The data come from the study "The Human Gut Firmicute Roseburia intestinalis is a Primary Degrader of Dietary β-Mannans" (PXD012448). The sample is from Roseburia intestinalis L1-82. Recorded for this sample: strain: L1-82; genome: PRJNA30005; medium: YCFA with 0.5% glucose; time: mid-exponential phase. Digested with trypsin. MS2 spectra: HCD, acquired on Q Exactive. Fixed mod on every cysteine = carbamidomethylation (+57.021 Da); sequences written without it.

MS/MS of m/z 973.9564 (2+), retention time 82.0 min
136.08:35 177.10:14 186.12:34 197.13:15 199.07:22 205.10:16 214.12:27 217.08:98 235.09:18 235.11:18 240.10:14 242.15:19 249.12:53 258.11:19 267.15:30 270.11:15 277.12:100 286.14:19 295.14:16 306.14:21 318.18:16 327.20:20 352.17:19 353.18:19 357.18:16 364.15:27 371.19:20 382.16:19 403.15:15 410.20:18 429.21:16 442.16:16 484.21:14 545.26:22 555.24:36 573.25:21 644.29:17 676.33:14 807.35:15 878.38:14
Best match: ASEDGIAYALEQLGFFES - good
Chemical formula: C88H127N19O31; Monoisotopic mass: 1945.8945 Da; Error: +1.9 ppm; From protein: Bifunctional phosphatase/peptidyl-prolyl cis-trans isomerase (RIL182_01165, C7G600); Position in protein: 249-266; Organism: Roseburia intestinalis; Observed mass: 1945.898 Da
Fragment ions: 136.08 = Imm-Y; 217.08 = y2-H2O+; 235.09 = y2+; 242.15 = internal-GIA; 270.11 = b3-H2O+; 286.14 = internal-DGI; 306.14 = internal-AYA; 318.18 = internal-LGF; 352.17 = internal-GFF; 353.18 = internal-LEQ-H2O; 357.18 = internal-DGIA; 364.15 = y3-H2O+; 371.19 = internal-LEQ; 382.16 = y3+; 403.15 = b4+; 442.16 = b5-H2O+; 545.26 = a6+; 555.24 = b6-H2O+; 573.25 = b6+; 644.29 = b7+; 807.35 = b8+; 878.38 = b9+